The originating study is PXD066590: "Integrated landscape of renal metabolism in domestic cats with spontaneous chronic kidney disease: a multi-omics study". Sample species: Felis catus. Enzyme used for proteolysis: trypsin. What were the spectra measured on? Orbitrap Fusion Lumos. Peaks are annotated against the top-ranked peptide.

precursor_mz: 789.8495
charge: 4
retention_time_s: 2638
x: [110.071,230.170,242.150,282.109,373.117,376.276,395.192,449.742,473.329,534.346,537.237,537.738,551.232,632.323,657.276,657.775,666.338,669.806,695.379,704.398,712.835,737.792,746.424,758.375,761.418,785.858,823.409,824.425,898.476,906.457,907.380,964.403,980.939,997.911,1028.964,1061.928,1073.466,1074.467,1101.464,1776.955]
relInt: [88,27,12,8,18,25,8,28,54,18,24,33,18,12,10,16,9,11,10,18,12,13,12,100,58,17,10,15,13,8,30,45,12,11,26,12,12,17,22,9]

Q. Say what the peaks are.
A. 376.276 = y1+ +K[+229.1629], 473.329 = y2+ +P, 704.398 = y4+ +C[+57.0215]A, 761.418 = y5+ +G, 898.476 = y6+ +H, 449.742 = y6++, 632.323 = b3+ +[+229.1629]-SWE, 907.380 = b5+ +C[+57.0215]D, 964.403 = b6+ +G, 1101.464 = b7+ +H, 551.232 = b7++, 657.276 = b9++ +PD, 1073.466 = a7+, 373.117 = int. PDC[+57.0215], 110.071 = Imm-H, 230.170 = cleaved tag, 657.775 = b9++ isotope

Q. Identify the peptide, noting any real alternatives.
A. [+229.1629]-SWEC[+57.0215]DGHPDC[+57.0215]IFGSDEHHGC[+57.0215]APK[+229.1629] - 0.99

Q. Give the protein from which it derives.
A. EGF-like domain-containing protein (LRP2, A0ABI8A380), residues 1245 to 1267.

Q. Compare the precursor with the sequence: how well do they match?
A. Theoretical m/z = 789.8495, thus error = 0.0 ppm.

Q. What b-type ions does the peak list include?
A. b3, b5, b6, b7 and b9.

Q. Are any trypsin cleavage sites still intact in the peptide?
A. No.